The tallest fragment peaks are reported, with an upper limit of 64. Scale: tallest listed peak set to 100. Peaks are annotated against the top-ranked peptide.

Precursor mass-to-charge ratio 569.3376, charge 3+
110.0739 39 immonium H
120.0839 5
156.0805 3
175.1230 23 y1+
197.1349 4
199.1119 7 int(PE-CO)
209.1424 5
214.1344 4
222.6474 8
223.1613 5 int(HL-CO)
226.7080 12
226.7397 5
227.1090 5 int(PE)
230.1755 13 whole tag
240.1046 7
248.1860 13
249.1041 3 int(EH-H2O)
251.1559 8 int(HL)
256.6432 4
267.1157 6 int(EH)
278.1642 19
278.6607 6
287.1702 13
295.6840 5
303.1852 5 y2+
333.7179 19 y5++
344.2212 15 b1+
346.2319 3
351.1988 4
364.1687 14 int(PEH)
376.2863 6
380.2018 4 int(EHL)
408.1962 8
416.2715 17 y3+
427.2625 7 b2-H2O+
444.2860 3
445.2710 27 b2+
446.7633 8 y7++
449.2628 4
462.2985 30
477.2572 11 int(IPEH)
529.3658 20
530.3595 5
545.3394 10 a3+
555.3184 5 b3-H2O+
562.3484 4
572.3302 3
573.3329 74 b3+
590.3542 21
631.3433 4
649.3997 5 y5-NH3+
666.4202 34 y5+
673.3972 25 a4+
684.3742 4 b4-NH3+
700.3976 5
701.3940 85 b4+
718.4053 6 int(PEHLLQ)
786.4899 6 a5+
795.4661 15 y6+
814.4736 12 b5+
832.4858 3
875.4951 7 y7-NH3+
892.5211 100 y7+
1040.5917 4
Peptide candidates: {"(+229.16)-NTQQIPEHLLQR": "confident, 99%"}
Mods: a TMT 6/10/11-plex tag on the N-terminus; Calculated mass: 1704.9474 Da; Error: +25.5 ppm; Share of listed intensity explained: 72%; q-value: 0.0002

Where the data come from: organism=Arabidopsis thaliana. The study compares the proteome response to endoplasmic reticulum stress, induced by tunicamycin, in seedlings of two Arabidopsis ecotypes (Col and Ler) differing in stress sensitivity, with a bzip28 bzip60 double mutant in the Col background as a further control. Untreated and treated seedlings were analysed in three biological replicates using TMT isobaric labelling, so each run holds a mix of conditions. Sample conditions: material: whole seedlings. Protease for the digest: trypsin. These are HCD spectra acquired on Q Exactive.